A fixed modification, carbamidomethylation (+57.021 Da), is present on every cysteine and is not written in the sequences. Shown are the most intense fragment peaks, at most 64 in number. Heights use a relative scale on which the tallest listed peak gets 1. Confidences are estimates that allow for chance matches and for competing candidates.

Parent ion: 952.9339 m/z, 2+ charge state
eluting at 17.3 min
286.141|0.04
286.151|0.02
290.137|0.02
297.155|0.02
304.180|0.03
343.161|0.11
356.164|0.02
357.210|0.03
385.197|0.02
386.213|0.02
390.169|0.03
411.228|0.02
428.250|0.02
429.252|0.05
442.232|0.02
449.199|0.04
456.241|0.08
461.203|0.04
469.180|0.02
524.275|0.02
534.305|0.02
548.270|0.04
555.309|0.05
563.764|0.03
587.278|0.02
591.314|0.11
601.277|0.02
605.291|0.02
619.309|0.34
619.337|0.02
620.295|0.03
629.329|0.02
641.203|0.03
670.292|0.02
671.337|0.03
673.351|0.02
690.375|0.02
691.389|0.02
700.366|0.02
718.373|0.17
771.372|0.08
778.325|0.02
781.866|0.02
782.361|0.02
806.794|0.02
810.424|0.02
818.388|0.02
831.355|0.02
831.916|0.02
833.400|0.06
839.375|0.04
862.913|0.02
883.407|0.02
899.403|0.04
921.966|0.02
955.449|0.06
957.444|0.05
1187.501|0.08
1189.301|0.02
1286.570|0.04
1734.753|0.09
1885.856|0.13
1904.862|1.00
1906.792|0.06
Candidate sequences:
1. AVGDLYVDDGETFGYQR, probability 0.99
PTMs: none
Calculated monoisotopic mass: 1903.8588 Da
Error: -2.9 ppm
Share of listed intensity explained: 66%
Bond coverage: 9 of 16
Precursor neutral mass: 1903.853 Da
Peak labels: 286.141: internal GDL, 286.151: y2-NH3, 343.161: b4, 428.250: a5, 456.241: b5, 591.314: a6, 619.309: b6, 700.366: b7-H2O, 718.373: b7, 771.372: y6, 781.866: y13++, 782.361: y13++ iso1, 833.400: b8, 839.375: y14++, 883.407: y7-NH3, 957.444: y8, 1187.501: y10, 1286.570: y11, 1734.753: y15, 1904.862: precursor

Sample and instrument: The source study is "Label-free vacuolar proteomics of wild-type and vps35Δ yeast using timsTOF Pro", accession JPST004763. Origin (species): Saccharomyces cerevisiae. Vacuoles were isolated from wild-type and vps35 deletion Saccharomyces cerevisiae grown to stationary phase and analysed by label-free proteomics. The aim was to identify retromer cargoes that accumulate in vacuoles when the retromer subunit Vps35 is missing. Sample conditions: strain: BY4741; material: isolated vacuoles; genotype: wild type; time: stationary phase. Proteins were subjected to digestion with trypsin. For these measurements the instrument was timsTOF Pro.